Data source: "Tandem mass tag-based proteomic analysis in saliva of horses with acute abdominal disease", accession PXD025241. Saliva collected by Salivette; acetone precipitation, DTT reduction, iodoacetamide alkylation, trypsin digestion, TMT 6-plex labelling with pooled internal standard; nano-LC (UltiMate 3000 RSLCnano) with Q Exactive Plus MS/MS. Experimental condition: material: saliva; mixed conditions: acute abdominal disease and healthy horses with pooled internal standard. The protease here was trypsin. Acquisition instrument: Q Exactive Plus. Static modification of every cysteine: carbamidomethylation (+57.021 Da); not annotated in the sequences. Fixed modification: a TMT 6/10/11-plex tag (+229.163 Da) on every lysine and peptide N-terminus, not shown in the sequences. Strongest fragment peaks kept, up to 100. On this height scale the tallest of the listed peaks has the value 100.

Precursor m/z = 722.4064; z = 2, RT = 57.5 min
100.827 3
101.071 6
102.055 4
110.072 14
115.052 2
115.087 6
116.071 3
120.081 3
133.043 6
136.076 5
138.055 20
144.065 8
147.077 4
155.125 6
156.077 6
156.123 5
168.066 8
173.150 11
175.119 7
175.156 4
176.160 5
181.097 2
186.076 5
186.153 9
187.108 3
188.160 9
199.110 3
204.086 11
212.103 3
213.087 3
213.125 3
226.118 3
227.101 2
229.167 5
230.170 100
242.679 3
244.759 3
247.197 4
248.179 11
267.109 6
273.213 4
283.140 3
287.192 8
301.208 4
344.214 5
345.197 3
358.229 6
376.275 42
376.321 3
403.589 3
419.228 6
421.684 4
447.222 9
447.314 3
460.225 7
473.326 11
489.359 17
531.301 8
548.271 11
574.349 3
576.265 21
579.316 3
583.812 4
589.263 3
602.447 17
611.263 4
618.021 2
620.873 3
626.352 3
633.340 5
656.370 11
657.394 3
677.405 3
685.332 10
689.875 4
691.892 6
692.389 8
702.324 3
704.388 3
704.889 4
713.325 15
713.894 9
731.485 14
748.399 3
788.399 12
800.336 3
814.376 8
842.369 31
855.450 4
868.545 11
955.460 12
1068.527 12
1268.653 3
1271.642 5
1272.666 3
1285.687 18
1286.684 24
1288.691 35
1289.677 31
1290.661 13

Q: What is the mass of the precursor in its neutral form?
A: By the relation M = (m/z − 1.00728) × 2, M is 1442.798 Da.

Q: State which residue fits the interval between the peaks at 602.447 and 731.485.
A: Gap: 129.038 | Match: glutamate (E) | Residue mass: 129.043

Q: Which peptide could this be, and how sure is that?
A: {"GCEHELLK": "near certain, 99%"}

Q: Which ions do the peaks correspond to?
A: 376.275 (y1), 489.359 (y2), 602.447 (y3), 731.485 (y4), 868.545 (y5), 579.316 (y7++), 287.192 (b1), 447.222 (b2), 576.265 (b3), 713.325 (b4), 842.369 (b5), 421.684 (b5++), 955.460 (b6), 1068.527 (b7), 419.228 (a2), 548.271 (a3), 685.332 (a4), 814.376 (a5), 713.894 (parent-NH3++), 102.055 (E immonium), 110.072 (H immonium), 133.043 (C(cam) immonium), 230.170 (whole tag)

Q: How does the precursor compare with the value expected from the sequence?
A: The calculated m/z equals 722.4051; accordingly, the error equals +1.7 ppm.

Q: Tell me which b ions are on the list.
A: b1, b2, b3, b4, b5, b6 and b7.